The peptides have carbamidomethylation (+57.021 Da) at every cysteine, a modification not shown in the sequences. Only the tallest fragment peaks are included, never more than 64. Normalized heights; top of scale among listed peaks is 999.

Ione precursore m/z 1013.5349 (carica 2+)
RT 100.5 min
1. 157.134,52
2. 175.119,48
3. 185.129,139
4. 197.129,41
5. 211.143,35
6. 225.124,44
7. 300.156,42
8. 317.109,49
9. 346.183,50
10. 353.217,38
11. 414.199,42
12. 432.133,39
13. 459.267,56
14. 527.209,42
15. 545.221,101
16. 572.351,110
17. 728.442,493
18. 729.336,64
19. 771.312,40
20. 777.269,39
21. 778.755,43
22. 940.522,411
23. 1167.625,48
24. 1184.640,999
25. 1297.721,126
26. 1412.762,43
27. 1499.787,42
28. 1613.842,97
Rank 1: AILDGGSDLPFPDGVIINGR (prob. 0.99)
Calculated monoisotopic mass: 2025.0531 Da; Bond coverage: 12 of 19; Protein match: L-ascorbate oxidase isogeny (KK1_030057, A0A151S0C6); Species: Cajanus cajan; Measured neutral mass: 2025.055 Da
Interpreted peaks:
y11+ 1184.640
y7+ 728.442
y9+ 940.522
b2+ 185.129
y12+ 1297.721
y5+ 572.351
y16+ 1613.842
b8+ 729.336
y4+ 459.267
a2+ 157.134
y3+ 346.183
int DGGS 317.109
y1+ 175.119
y11-NH3+ 1167.625
y13+ 1412.762
y14+ 1499.787
int LP 211.143

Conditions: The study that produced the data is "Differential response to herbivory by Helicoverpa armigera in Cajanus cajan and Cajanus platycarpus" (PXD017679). Sample origin: Cajanus cajan. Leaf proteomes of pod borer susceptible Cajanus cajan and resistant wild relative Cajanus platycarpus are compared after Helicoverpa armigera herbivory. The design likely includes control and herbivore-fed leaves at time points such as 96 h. The sample: material: leaf. Digested with trypsin. Data were collected on Q Exactive HF.